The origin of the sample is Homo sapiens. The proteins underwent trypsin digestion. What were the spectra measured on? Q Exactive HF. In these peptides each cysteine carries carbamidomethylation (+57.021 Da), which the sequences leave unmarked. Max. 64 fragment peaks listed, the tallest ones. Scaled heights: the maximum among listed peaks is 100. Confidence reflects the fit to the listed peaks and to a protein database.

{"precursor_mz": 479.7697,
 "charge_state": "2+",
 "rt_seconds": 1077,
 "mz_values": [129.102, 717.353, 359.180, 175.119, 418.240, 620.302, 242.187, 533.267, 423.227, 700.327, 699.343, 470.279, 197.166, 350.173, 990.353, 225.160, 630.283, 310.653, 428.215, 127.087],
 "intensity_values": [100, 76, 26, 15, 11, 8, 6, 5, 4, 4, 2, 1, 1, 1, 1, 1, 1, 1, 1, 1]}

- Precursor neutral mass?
  957.525 Da, the result of (m/z minus 1.00728) times 2.

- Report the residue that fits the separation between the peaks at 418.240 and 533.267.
  Peak-to-peak difference 115.027; matches aspartate (D), residue mass 115.027.

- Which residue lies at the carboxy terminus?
  R = arginine.

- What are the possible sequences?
  LKPSDKDR
Confidence in the match: near certain

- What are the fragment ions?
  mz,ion
717.353,y6
359.180,y6++
175.119,y1
418.240,y3
620.302,y5
242.187,b2
533.267,y4
423.227,y7++
700.327,y6-NH3
699.343,y6-H2O
350.173,y6-H2O++
225.160,b2-NH3
310.653,y5++
428.215,int. KPSD

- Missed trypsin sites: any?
  1, C-terminal to K6.

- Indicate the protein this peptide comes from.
  Protein kinase C alpha type (PRKCA, P17252), residues 231 to 238.

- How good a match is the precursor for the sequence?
  The calculated m/z equals 479.7694; accordingly, the error equals +0.5 ppm.

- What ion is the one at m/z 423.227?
  The identity of the m/z 423.227 peak is y7++: the last 7 residues (KPSDKDR), charge 2+.